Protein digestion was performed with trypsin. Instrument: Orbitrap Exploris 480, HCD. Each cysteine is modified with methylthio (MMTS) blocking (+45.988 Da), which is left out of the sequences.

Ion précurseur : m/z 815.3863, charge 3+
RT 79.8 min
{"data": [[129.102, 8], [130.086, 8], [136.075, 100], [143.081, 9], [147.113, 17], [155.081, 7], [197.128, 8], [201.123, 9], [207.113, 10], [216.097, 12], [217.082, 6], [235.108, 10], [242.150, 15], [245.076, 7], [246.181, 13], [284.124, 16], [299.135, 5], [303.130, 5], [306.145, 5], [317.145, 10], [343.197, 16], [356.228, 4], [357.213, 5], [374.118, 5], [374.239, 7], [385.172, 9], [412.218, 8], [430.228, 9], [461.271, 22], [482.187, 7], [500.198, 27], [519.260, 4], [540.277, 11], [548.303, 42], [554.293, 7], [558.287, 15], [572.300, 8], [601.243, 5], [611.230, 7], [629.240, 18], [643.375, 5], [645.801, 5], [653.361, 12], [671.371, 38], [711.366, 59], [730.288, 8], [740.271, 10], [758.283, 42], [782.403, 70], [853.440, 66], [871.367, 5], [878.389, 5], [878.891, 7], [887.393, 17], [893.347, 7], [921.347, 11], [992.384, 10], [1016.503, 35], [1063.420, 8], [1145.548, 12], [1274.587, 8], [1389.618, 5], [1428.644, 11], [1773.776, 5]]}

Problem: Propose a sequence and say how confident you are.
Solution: AAVTSQLPGETDEEYAAYSSQVK (high)

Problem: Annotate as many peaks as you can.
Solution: y1-H2O at 129.102; y1-NH3 at 130.086; Y immonium at 136.075; b2 at 143.081; y1 at 147.113; internal PG at 155.081; internal VT at 201.123; internal YA-CO at 207.113; internal SQ at 216.097; internal TD at 217.082; internal YA at 235.108; b3 at 242.150; internal DE at 245.076; y2 at 246.181; internal PGE at 284.124; internal TSQ-H2O at 299.135; internal SSQ at 303.130; internal YAA at 306.145; internal TSQ at 317.145; b4 at 343.197; y3-H2O at 356.228; y3-NH3 at 357.213; internal DEE at 374.118; y3 at 374.239; internal PGET at 385.172; b5-H2O at 412.218; b5 at 430.228; y4 at 461.271; internal PGETD at 500.198; b6-H2O at 540.277; y5 at 548.303; b6 at 558.287; internal PGETDE at 629.240; a7 at 643.375; b7-H2O at 653.361; b7 at 671.371; y6 at 711.366; y7 at 782.403; y8 at 853.440; y16-H2O²⁺ at 878.389; y16-H2O²⁺+i at 878.891; y16²⁺ at 887.393; y9 at 1016.503; y10 at 1145.548; y11 at 1274.587; y12 at 1389.618; b14 at 1428.644; y16 at 1773.776

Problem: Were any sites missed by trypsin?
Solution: Missed sites: 0.